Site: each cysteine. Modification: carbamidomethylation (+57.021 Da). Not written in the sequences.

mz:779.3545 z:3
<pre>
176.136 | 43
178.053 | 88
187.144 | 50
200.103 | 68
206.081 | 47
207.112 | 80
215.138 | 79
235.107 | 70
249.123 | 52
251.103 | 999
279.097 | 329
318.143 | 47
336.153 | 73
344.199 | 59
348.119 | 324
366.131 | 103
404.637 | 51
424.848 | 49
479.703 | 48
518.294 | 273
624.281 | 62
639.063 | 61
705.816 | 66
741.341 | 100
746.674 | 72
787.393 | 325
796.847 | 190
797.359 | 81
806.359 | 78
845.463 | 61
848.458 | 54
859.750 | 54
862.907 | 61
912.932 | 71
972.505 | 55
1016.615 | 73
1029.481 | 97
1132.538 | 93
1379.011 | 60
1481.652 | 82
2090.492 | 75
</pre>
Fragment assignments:
* 518.294 = y5
* 787.393 = y8 +GPD
* 972.505 = y10 +GK
* 1132.538 = y11 +C
* 624.281 = y12(2+) +D
* 705.816 = y13(2+) +Y
* 1481.652 = y14 +A
* 741.341 = y14(2+)
* 1029.481 = y19(2+)
* 279.097 = b2 +DY
* 366.131 = b3 +S
* 796.847 = y15-NH3(2+)
* 348.119 = b3-H2O
* 251.103 = a2
* 187.144 = internal TI-CO
* 200.103 = internal QA
* 207.112 = internal SF-CO
* 215.138 = internal TI
* 235.107 = internal SF
* 249.123 = internal FT
* 318.143 = internal SFT-H2O
* 336.153 = internal SFT
Best hit: DYSFTIQAYDCGKGPDGTNVK
ID confidence: highly likely
PTMs: only the fixed ones
Chemical formula: C101H150N26O36S
Calculated monoisotopic mass: 2335.0427 Da
Error: -0.4 ppm
Share of listed intensity explained: 75%
Bond coverage: 9 of 20
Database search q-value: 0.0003
Protein: Calsyntenin-1 (CLSTN1, O94985)
Location: 123-143
Taxon: Homo sapiens
Order taken from the database: D1-Y2, F4-Q7, G12-K13, G14-D16, G17-K21

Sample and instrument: The sample was taken from Homo sapiens. Experimental condition: material: cerebrospinal fluid. Proteins were cut into peptides with trypsin. Source instrument: Q Exactive. Charge deconvolution was applied to those fragments whose charge was readable.